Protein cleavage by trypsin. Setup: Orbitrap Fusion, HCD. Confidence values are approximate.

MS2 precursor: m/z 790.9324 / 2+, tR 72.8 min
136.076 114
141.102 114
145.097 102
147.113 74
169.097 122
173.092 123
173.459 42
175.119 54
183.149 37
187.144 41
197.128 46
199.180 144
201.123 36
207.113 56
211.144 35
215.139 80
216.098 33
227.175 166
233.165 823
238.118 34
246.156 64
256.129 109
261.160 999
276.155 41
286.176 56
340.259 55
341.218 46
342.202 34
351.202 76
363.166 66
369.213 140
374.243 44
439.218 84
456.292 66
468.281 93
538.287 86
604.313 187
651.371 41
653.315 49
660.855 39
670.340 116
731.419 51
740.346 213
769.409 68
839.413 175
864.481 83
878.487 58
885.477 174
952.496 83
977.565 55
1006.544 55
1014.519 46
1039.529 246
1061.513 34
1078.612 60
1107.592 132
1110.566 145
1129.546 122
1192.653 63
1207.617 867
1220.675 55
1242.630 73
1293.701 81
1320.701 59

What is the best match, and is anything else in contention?
IFIPASLVSDVYEK (confident, 99%)

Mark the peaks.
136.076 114 immonium Y
141.102 114 int(PA-CO)
145.097 102 ?
147.113 74 y1
169.097 122 int(PA)
173.092 123 ?
173.459 42 ?
175.119 54 ?
183.149 37 int(IP-CO)
187.144 41 ?
197.128 46 ?
199.180 144 ?
201.123 36 int(SL)
207.113 56 ?
211.144 35 int(IP)
215.139 80 ?
216.098 33 ?
227.175 166 ?
233.165 823 a2
238.118 34 int(PAS-H2O)
246.156 64 ?
256.129 109 int(PAS)
261.160 999 b2
276.155 41 y2
286.176 56 ?
340.259 55 ?
341.218 46 ?
342.202 34 ?
351.202 76 ?
363.166 66 ?
369.213 140 int(IPAS)
374.243 44 b3
439.218 84 y3
456.292 66 ?
468.281 93 int(PASLV)
538.287 86 y4
604.313 187 y11^2
651.371 41 ?
653.315 49 y5
660.855 39 y12^2
670.340 116 ?
731.419 51 ?
740.346 213 y6
769.409 68 ?
839.413 175 y7
864.481 83 ?
878.487 58 ?
885.477 174 ?
952.496 83 y8
977.565 55 ?
1006.544 55 ?
1014.519 46 ?
1039.529 246 y9
1061.513 34 ?
1078.612 60 ?
1107.592 132 ?
1110.566 145 y10
1129.546 122 ?
1192.653 63 ?
1207.617 867 y11
1220.675 55 ?
1242.630 73 ?
1293.701 81 ?
1320.701 59 y12
Probable co-eluting peptide: AYQITQFFQPLAR, charge 2, m/z 791.92; its peaks: y1 175.119, y2 246.156, b3 363.166, y4 456.292, y6 731.419, y7 878.487, y8 1006.544, y9 1107.592, y10 1220.675